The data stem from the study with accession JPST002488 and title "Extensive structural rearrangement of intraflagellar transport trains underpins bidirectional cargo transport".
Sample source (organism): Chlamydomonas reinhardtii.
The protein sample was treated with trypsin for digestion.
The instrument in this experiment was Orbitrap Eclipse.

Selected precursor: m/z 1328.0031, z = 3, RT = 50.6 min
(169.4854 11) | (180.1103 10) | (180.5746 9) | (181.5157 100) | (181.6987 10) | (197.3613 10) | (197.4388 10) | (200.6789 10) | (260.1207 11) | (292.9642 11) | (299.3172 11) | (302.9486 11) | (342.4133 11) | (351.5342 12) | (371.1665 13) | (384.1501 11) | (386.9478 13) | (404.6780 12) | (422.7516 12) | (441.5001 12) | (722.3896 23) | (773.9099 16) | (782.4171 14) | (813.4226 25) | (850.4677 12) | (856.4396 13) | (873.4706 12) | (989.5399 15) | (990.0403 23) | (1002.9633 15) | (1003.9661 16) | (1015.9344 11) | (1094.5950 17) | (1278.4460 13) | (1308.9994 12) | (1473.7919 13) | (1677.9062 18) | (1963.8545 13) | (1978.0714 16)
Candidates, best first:
1. ARIEGANTPALNQQVLSLTPANADVDDLEENPMYLAK	0.60
Precursor neutral mass: 3980.987 Da
Peak labels: 813.42 is b8; 722.39 is y6; 990.04 is b19++ 13C; 1094.60 is b11; 1978.07 is b19; 1002.96 is y18++; 989.54 is b19++; 782.42 is b15++; 371.17 is int NQQ; 873.47 is b17-H2O++